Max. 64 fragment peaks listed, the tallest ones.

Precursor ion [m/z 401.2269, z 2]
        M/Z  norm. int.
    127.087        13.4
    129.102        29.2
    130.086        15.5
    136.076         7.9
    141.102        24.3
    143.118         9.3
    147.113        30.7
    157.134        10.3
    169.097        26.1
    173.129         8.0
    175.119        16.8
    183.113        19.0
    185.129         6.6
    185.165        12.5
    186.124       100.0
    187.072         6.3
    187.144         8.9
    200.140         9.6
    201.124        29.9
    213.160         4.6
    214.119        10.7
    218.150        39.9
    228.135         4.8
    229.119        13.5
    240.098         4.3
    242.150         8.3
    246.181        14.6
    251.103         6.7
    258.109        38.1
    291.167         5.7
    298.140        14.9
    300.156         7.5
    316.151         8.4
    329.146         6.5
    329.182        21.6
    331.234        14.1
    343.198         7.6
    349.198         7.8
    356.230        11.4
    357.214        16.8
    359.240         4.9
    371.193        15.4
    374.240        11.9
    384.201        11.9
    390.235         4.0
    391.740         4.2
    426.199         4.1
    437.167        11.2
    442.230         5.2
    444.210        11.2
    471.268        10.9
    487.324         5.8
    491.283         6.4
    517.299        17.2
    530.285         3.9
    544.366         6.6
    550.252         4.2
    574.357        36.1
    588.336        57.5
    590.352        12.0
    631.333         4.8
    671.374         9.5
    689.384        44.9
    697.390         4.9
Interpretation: NVADALAK
How sure: firm
Modifications: none | Molecular formula: C34H60N10O12 | Monoisotopic mass: 800.4392 Da | Error: +0.0 ppm | Cleavages seen: 5 of 7 | Species: Sulfurospirillum multivorans
Identified fragments:
  147.113 y1
  218.150 y2
  331.234 y3
  517.299 y5
  588.336 y6
  214.119 b2
  129.102 y1-H2O
  130.086 y1-NH3
  200.140 y2-H2O
  201.124 y2-NH3
  186.124 a2
  258.109 internal ADA
  300.156 internal DAL
  371.193 internal ADAL

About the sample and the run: The study's record names Sulfurospirillum multivorans and Sulfurospirillum cavolei NBRC 109482. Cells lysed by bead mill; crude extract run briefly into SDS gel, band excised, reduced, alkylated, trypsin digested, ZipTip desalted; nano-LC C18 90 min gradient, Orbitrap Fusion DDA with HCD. Conditions of this sample: material: cells; extract: crude extract, short SDS gel cleanup. Proteolysis was carried out with trypsin. Precursors were fragmented using HCD; instrument: Orbitrap Fusion.